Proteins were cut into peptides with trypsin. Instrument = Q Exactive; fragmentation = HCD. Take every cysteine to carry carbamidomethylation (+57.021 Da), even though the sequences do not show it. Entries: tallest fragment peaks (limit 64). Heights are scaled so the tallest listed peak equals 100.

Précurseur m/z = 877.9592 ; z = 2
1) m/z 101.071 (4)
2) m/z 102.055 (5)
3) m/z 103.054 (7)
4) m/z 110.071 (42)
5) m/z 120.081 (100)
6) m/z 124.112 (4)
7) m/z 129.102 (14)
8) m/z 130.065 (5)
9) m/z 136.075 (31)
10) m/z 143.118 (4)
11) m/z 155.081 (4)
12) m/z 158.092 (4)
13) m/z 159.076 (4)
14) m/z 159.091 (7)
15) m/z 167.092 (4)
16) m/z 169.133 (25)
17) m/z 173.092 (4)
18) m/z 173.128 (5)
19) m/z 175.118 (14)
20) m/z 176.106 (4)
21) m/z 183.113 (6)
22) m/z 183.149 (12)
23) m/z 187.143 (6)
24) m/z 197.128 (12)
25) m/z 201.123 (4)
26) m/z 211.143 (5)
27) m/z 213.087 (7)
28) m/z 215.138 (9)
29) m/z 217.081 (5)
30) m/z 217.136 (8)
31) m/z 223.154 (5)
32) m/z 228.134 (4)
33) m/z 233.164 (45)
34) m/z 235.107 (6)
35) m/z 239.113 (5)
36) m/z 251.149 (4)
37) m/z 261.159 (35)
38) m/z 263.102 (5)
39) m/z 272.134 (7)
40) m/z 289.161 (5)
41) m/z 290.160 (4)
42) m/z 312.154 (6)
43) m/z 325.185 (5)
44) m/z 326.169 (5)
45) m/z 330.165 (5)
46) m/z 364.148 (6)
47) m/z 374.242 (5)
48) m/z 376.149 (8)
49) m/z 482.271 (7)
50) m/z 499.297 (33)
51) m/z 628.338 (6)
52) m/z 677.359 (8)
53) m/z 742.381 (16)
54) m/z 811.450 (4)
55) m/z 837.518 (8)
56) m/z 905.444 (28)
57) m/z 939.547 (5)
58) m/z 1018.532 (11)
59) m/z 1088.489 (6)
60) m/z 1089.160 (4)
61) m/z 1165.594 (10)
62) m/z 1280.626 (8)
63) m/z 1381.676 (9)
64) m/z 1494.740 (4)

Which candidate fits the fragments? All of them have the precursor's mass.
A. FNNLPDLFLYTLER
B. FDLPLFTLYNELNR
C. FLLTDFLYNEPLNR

C, FLLTDFLYNEPLNR. Totals of matched b and y ions: 1 for A, 3 for B and 13 for C.

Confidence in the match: 0.99
Peak identities: 175.12 y1 | 289.16 y2 | 499.30 y4 | 628.34 y5 | 742.38 y6 | 905.44 y7 | 1018.53 y8 | 1165.59 y9 | 1280.63 y10 | 1381.68 y11 | 1494.74 y12 | 261.16 b2 | 374.24 b3 | 158.09 y1-NH3 | 272.13 y2-NH3 | 482.27 y4-NH3 | 233.16 a2 | 183.15 internal PL-CO | 187.14 internal LT-CO | 197.13 internal LT-H2O | 211.14 internal PL | 215.14 internal LT | 217.08 internal TD | 228.13 internal LN | 235.11 internal DF-CO | 263.10 internal DF | 312.15 internal LTD-H2O | 325.19 internal PLN | 330.17 internal LTD | 364.15 internal TDF | 102.06 imm(E) | 120.08 imm(F) | 136.08 imm(Y)